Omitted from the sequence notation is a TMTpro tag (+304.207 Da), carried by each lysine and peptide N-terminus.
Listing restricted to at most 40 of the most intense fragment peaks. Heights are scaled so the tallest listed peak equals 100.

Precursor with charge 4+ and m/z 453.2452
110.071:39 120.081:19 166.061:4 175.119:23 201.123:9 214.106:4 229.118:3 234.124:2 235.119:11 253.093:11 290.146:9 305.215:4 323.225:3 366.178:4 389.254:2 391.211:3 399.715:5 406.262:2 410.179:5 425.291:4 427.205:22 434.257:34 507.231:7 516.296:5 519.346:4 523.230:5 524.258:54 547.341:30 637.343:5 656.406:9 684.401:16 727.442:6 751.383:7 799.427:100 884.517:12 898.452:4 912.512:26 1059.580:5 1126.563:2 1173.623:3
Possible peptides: {"ELHDLFNLPHDR": "99%"}
Modifications: only the fixed ones
Formula: C75[13C]7H125N21[15N]2O23
Precursor mass error: +1.3 ppm
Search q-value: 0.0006
Protein match: Ufm1-specific protease 2 (Ufsp2, Q99K23)
Location: 221-232
Taxon: Mus musculus
Order taken from the database: none
Identified fragments:
110.071 39 immonium H
120.081 19 immonium F
166.061 4 ?
175.119 23 y1
201.123 9 internal DL-CO
214.106 4 y3^2
229.118 3 internal DL
234.124 2 ?
235.119 11 internal PH
253.093 11 internal HD
290.146 9 y2
305.215 4 tag ion
323.225 3 ?
366.178 4 internal LHD
389.254 2 ?
391.211 3 b4-H2O^2
399.715 5 ?
406.262 2 a1
410.179 5 y3-NH3
425.291 4 ?
427.205 22 y3
434.257 34 b1
507.231 7 y4-NH3
516.296 5 ?
519.346 4 a2
523.230 5 ?
524.258 54 y4
547.341 30 b2
637.343 5 y5
656.406 9 a3
684.401 16 b3
727.442 6 ?
751.383 7 y6
799.427 100 b4
884.517 12 a5
898.452 4 y7
912.512 26 b5
1059.580 5 b6
1126.563 2 y9
1173.623 3 b7

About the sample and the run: The sample was taken from Mus musculus. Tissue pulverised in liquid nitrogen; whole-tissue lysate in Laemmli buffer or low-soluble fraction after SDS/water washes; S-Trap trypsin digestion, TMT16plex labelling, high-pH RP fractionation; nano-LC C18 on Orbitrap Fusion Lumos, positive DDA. Recorded for this sample: strain: C57BL/6J; genotype: wild type; mixed in run: ages 6, 15, 24 and 30 months. Proteolysis was carried out with trypsin. Which instrument? Orbitrap Fusion Lumos.